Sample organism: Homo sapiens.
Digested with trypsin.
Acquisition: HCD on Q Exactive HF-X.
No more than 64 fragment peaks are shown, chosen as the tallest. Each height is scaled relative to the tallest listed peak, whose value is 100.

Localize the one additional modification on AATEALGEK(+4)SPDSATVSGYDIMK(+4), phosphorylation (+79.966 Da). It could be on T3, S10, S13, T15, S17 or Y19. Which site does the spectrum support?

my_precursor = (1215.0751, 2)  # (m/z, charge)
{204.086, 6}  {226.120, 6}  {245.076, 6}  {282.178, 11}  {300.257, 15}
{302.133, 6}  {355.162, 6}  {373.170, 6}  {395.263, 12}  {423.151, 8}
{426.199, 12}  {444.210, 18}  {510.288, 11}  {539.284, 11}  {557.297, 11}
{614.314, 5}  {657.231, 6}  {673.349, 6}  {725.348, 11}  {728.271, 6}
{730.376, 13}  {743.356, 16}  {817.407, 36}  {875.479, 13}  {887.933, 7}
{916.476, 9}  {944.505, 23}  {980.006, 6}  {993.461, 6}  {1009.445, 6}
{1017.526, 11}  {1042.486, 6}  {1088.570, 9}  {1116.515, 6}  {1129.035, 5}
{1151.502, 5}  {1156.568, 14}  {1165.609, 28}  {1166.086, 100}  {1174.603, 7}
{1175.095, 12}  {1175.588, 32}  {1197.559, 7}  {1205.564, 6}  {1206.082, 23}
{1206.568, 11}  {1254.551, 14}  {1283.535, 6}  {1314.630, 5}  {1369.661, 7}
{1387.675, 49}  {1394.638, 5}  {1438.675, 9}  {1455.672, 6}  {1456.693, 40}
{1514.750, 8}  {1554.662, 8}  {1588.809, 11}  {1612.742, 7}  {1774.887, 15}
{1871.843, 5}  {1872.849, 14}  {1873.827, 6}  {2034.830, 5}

site: S10 | peptide: AATEALGEK(+4)S(ph)PDSATVSGYDIMK(+4). y11 at 1175.588, b12 at 1254.551 and y13 at 1387.675 can be matched with the modification on S10, but not with it on S13. The signal assigned to y11 at 1175.588, b12 at 1254.551 and y13 at 1387.675 is compatible with S10 and not with T15. The modification must be on S10, not on T3, to fit b5 at 444.210, b8 at 743.356 and y17 at 1872.849.

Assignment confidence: 99%
Fragment annotation: 282.178 is y2 +MK(+4), 395.263 is y3 +I, 510.288 is y4 +D, 673.349 is y5 +Y, 730.376 is y6 +G, 817.407 is y7 +S, 916.476 is y8 +V, 1017.526 is y9 +T, 1088.570 is y10 +A, 1175.588 is y11 +S, 1387.675 is y13 +PD, 1554.662 is y14 +S(ph), 1872.849 is y17 +GEK(+4), 993.461 is y18++ +L, 373.170 is b4, 444.210 is b5 +A, 557.297 is b6 +L, 614.314 is b7 +G, 743.356 is b8 +E, 875.479 is b9 +K(+4), 1042.486 is b10 +S(ph), 1254.551 is b12 +PD, 1612.742 is b16, 1369.661 is y13-H2O, 1456.693 is y14-H3PO4, 1588.809 is y15-H3PO4, 1774.887 is y17-H3PO4, 887.933 is y17-H3PO4++, 980.006 is y19-H3PO4++, 226.120 is b3-H2O, 355.162 is b4-H2O, 426.199 is b5-H2O, 539.284 is b6-H2O, 725.348 is b8-H2O, 944.505 is b10-H3PO4, 1156.568 is b12-H3PO4, 1314.630 is b14-H3PO4, 1514.750 is b16-H3PO4, 1009.445 is b20-NH3++, 1166.086 is p-H3PO4++, 1206.082 is p-H2O++, 1206.568 is p-NH3++, 302.133 is internal ATE, 423.151 is internal SGYD